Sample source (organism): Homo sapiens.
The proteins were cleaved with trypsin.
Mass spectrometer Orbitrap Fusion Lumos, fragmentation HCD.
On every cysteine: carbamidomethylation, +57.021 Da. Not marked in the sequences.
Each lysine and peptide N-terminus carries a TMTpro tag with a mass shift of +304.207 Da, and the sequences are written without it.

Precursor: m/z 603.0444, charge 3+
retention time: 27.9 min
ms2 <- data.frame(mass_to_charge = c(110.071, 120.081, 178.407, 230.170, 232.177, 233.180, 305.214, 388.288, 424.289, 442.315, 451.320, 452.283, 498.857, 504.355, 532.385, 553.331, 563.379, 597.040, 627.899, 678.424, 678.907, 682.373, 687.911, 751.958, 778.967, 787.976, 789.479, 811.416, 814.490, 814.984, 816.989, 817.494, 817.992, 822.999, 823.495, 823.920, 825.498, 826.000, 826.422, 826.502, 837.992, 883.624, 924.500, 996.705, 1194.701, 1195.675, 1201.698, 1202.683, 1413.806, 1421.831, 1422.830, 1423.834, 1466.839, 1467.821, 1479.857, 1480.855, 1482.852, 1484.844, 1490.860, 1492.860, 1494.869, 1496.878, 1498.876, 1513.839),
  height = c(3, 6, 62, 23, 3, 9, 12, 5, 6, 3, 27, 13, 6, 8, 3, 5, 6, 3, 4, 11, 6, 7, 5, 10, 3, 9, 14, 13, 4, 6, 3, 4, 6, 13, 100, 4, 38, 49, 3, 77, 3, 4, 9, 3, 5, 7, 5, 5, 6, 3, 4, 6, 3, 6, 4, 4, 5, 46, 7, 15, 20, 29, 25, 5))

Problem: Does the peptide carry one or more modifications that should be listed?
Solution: No modification to report.

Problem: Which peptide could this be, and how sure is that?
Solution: FTEELKK, probability 0.99

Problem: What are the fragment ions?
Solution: y1 451.320, y2 883.624, y2^2 442.315, y3 996.705, y3^2 498.857, y4^2 563.379, y5^2 627.899, y6^2 678.424, b1 452.283, b2 553.331, b3 682.373, b4 811.416, b5 924.500, b6^2 678.907, a1 424.289, precursor-H2O^3 597.040, immonium F 120.081, whole tag 305.214

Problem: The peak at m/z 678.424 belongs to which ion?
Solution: The peak at m/z 678.424 is y6^2: the last 6 residues (TEELKK), charge 2+.